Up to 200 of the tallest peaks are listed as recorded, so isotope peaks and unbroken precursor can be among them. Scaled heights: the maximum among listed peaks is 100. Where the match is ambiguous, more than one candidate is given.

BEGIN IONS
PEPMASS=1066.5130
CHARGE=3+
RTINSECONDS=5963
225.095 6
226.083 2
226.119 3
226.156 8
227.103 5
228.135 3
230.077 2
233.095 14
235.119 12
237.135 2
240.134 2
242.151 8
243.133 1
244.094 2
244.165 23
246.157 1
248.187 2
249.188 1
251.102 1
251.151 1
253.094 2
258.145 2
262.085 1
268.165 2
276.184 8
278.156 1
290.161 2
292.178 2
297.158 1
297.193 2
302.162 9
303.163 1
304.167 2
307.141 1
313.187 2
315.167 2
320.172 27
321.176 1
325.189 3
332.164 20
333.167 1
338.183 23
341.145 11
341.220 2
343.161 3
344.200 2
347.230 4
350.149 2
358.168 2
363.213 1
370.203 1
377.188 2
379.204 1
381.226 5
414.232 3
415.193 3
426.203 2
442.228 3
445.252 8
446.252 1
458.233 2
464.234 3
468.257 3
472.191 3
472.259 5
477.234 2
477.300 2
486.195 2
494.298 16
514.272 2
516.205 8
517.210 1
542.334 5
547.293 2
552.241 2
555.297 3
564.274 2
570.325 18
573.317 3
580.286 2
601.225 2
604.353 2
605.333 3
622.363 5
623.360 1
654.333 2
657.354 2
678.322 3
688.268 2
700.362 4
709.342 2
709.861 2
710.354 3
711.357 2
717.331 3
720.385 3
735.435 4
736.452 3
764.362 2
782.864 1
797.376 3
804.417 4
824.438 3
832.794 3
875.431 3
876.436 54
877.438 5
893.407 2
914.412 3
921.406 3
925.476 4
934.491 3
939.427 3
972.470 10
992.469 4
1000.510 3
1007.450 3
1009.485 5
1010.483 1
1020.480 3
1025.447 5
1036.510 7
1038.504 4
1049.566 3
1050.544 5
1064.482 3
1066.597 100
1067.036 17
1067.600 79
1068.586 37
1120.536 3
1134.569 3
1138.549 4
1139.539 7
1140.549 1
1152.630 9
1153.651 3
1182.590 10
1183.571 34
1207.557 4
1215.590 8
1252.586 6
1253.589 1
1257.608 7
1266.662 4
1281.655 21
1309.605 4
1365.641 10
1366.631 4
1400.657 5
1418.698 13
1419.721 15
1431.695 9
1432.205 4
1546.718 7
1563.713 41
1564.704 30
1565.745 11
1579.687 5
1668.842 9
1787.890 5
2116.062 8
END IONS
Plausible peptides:
* ISHPENMESINLGDEIHVEQTENISHPK [highly likely, 90%]
Modifications: none | Monoisotopic mass: 3196.5095 Da | Neutral mass: 3196.517 Da | Stretches of unproven order: I1-H3, P4-E5, M7-S9, I10-N11, G13-I16, E19-Q20, E22-I24, P27-K28
Ion assignments:
226.119 → y(4)-NH3^2
226.156 → y(2)-H2O
244.165 → y(2)
297.158 → int. SIN-H2O
315.167 → int. SIN
320.172 → b(3)-H2O
321.176 → b(3)-H2O isotope
338.183 → b(3)
341.145 → int. PEN
341.220 → int. INL
363.213 → y(3)-H2O
381.226 → y(3)
468.257 → y(4)
472.191 → int. PENM
564.274 → b(5)
678.322 → b(6)
709.861 → y(12)^2
824.438 → y(7)
925.476 → y(8)
1025.447 → b(9)
1036.510 → y(9)-NH3
1064.482 → b(19)-NH3^2
1182.590 → y(10)
1252.586 → b(11)
1253.589 → b(11) isotope
1281.655 → y(11)
1365.641 → b(12)
1400.657 → b(25)-NH3^2
1418.698 → y(12)

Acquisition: Sample origin: Schistosoma mansoni. Protease for the digest: trypsin.